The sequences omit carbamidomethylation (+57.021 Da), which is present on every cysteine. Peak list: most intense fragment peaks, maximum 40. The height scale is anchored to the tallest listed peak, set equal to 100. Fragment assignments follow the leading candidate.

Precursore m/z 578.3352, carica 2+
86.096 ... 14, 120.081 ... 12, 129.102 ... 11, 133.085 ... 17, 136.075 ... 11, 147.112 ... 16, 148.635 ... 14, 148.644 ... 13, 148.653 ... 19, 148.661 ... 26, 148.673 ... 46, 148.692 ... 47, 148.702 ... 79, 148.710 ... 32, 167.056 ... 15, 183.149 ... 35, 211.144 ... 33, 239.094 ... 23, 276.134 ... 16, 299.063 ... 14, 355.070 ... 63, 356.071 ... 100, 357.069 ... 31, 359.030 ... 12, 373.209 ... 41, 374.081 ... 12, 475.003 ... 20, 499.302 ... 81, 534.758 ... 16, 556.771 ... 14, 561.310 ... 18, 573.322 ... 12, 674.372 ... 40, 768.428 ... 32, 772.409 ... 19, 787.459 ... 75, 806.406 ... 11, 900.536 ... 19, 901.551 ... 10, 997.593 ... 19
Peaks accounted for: immonium L/I 86.096 | y1-H2O+ 129.102 | y1+ 147.112 | y3+ 373.209 | y9++ 499.302 | y5+ 573.322 | y6+ 674.372 | y7+ 787.459 | y8+ 900.536 | y9+ 997.593
Top candidate: GTPLLTSLPEK (0.99)
Mods: none
Calculated mass: 1154.6547 Da
Intensity explained: 29%
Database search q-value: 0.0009
Protein: 3-hydroxyacyl-CoA dehydrogenase type-2 (HSD17B10, Q99714)
Termini: one end was not made by the enzyme
Order taken from the database: G1-T2, S7-L8, P9-E10

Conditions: Sample origin: Homo sapiens. The study asks which post-translational modifications leucyl-tRNA synthetase (LARS) acquires when cells are stimulated with amino acids, linked to its lysosomal, mTORC1-activating role. FLAG-tagged LARS expressed in HEK293T cells was affinity-purified after 24 h amino acid starvation or after 1 h amino acid restimulation, and the LARS gel band was analysed for phosphorylation. Experimental condition: strain: HEK293T; material: cells; genotype: overexpression of FLAG-tagged LARS; extract: anti-FLAG affinity purification, in-gel digest of LARS band. The digesting enzyme was trypsin. Acquisition was done on Orbitrap Eclipse.